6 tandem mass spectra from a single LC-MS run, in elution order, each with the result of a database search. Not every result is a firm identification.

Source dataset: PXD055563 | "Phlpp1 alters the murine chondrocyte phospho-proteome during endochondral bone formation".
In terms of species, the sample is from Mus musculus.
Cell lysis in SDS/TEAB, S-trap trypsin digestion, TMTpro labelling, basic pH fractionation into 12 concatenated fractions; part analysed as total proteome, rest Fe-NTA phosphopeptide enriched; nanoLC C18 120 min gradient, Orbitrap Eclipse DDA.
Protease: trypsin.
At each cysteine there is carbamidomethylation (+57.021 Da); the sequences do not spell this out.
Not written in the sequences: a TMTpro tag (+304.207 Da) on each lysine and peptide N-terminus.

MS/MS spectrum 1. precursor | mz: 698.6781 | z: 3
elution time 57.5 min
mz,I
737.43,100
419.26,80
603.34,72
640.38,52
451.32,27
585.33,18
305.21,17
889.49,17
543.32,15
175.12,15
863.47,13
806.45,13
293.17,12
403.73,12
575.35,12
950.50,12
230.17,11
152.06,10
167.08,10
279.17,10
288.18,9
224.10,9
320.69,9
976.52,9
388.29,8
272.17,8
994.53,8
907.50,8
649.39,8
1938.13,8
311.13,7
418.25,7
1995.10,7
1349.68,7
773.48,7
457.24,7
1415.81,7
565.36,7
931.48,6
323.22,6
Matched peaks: y1 (175.12), y5 (543.32), y6 (640.38), y6 2+ (320.69), y7 (737.43), b1 (419.26), b3 (603.34), b7 (931.48), y8-H3PO4 (806.45), y8-H3PO4 2+ (403.73), y9-H3PO4 (907.50), y10-H3PO4 (994.53), b3-H2O (585.33), a3 (575.35), cleaved tag (305.21)
Best hit: NPSPSSGASTS(ph)PPGPTLR (98%)
PTMs: phosphorylation on S11 | Calculated monoisotopic mass: 2093.0115 Da | Cleavages seen: 7 of 17 | Order taken from the database: P2-S3, P4-G7, A8-S11, G14-L17

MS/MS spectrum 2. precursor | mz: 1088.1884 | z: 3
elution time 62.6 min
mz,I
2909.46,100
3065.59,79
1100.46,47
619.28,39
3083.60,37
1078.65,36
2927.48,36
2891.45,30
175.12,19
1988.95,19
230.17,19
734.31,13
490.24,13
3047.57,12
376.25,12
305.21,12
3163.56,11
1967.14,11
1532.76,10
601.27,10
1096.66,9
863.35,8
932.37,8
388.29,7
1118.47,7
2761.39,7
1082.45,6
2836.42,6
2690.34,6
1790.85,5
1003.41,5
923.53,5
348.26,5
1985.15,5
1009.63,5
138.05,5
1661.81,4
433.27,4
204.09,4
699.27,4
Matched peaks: y1 (175.12), y3 (490.24), y4 (619.28), y5 (734.31), y6 (863.35), b1 (376.25), b2 (433.27), b5 (1009.63), y4-H2O (601.27), y7-H3PO4 (932.37), y8-H3PO4 (1003.41), y9-H3PO4 (1100.46), y10-H3PO4 (1532.76), y11-H3PO4 (1661.81), y12-H3PO4 (1790.85), y14-H3PO4 (1988.95), b6-H3PO4 (1078.65), b11-H3PO4 (1967.14), a1 (348.26), cleaved tag (305.21)
Best hit: AGGSKS(ph)PTEEKPAS(ph)EDEWER (95%)
PTMs: phosphorylation on S6 and phosphorylation on S14 | Calculated monoisotopic mass: 3261.5414 Da | Cleavages seen: 8 of 19 | Order taken from the database: G3-K5, S6-S14, W18-E19

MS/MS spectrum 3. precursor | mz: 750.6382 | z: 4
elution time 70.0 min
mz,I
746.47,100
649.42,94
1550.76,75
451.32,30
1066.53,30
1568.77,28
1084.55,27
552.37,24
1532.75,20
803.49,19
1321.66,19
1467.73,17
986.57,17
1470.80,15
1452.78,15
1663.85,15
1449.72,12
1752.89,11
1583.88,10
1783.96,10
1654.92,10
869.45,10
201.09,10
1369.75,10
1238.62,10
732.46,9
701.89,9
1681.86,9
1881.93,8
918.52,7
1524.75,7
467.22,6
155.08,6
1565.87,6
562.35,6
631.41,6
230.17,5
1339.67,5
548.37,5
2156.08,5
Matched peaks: y1 (451.32), y2 (552.37), y3 (649.42), y4 (746.47), y5 (803.49), y6 (918.52), b4 (869.45), b6 (1084.55), b8 (1238.62), b9 (1339.67), b10 (1467.73), b11 (1568.77), b12 (1681.86), b13 (1752.89), b14 (1881.93), y3-H2O (631.41), b6-H3PO4 (986.57), b6-H2O (1066.53), b9-H2O (1321.66), b10-H3PO4 (1369.75), b10-H2O (1449.72), b11-H3PO4 (1470.80), b11-H2O (1550.76), b12-H3PO4 (1583.88), b12-H2O (1663.85), b13-H3PO4 (1654.92), b14-H3PO4 (1783.96), b18-H3PO4 (2156.08), int. PG (155.08), int. AE (201.09)
Best hit: RS(ph)LQSQPGTQTLAEAEDGPPTK (90%); or RSLQS(ph)QPGTQTLAEAEDGPPTK (5%)
Positional isomers that this scan does not fully resolve.
PTMs: phosphorylation on S2 | Calculated monoisotopic mass: 2998.5258 Da | Cleavages seen: 15 of 21 | Order taken from the database: R1-Q4, S5-Q6, P7-G8, A15-E16

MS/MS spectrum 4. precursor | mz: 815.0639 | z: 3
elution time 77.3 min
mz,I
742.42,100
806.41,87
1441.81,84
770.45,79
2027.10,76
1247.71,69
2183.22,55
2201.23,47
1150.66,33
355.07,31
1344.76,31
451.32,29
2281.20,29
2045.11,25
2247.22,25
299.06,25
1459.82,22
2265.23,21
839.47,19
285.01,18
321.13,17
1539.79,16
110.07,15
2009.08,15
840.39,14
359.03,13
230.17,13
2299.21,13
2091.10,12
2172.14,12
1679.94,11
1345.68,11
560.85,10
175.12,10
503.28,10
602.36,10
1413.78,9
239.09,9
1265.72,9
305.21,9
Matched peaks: y1 (175.12), y6 (602.36), y8 (770.45), y13 (1345.68), y15 (1539.79), y9-H3PO4 (839.47), y12-H3PO4 (1150.66), y13-H3PO4 (1247.71), y14-H3PO4 (1344.76), y15-H3PO4 (1441.81), b2-CH4SO (503.28), b4-H3PO4 (806.41), b4-CH4SO (840.39), cleaved tag (305.21)
Best hit: M(ox)DRT(ph)PPPPTLS(ph)PAAVTVGR (90%)
PTMs: oxidation on M1, phosphorylation on T4 and phosphorylation on S11 | Calculated monoisotopic mass: 2442.1704 Da | Cleavages seen: 5 of 18 | Order taken from the database: M1-T4, P7-S11, P12-A13, A14-G18

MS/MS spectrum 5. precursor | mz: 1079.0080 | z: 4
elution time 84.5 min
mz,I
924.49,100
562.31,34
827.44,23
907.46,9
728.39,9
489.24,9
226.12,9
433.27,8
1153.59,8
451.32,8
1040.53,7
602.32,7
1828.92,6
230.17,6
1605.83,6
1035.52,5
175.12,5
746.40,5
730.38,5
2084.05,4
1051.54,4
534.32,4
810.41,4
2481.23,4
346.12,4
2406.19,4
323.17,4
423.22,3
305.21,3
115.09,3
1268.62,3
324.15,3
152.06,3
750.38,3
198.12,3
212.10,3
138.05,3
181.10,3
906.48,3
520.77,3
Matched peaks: y1 (175.12), y4 (489.24), y5 (602.32), y6 (730.38), y7 (827.44), y8 (924.49), y10 (1153.59), y11 (1268.62), b2 (433.27), b3 (562.31), b5 (746.40), y7-NH3 (810.41), y8-H2O (906.48), y8-NH3 (907.46), y9-NH3 (1035.52), b5-H2O (728.39), b9-H3PO4 (1040.53), b14-H3PO4 (1605.83), a3 (534.32), int. PQ-CO (198.12), int. PGG (212.10), int. PQ (226.12), int. PQP (323.17), int. PPE (324.15), int. TED (346.12), int. PPEV (423.22), cleaved tag (305.21)
Best hit: GAEPSPGGT(ph)PQPSRPGS(ph)PTGPPEVITEDTQPPQLGQER (50%); or GAEPSPGGT(ph)PQPSRPGSPTGPPEVIT(ph)EDTQPPQLGQER (20%); or GAEPSPGGT(ph)PQPSRPGSPT(ph)GPPEVITEDTQPPQLGQER (5%); or something unlisted (25%)
Positional isomers that this scan does not fully resolve.

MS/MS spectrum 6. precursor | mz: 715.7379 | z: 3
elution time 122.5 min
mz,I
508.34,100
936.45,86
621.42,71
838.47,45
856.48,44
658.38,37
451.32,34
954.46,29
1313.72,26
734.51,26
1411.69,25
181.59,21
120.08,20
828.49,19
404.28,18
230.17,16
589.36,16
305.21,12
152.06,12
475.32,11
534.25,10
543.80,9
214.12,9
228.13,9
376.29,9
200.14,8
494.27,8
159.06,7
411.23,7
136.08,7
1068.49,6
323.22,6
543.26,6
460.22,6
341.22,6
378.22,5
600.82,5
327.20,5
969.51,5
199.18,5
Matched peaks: y1 (451.32), y2 (508.34), y3 (621.42), y4 (734.51), b1 (404.28), b2 (475.32), b3 (589.36), b6 (954.46), b10 (1411.69), b4-H3PO4 (658.38), b6-H3PO4 (856.48), b6-H2O (936.45), b10-H3PO4 (1313.72), a1 (376.29), int. NL-CO (200.14), int. VN (214.12), int. NL (228.13), int. VNL (327.20), int. NLL (341.22), int. PTMVN (543.26), cleaved tag (305.21)
Best hit: VANS(ph)PTMVNLLLGK (99%)
PTMs: phosphorylation on S4 | Calculated monoisotopic mass: 2144.1926 Da | Cleavages seen: 8 of 13 | Order taken from the database: S4-T6, M7-L10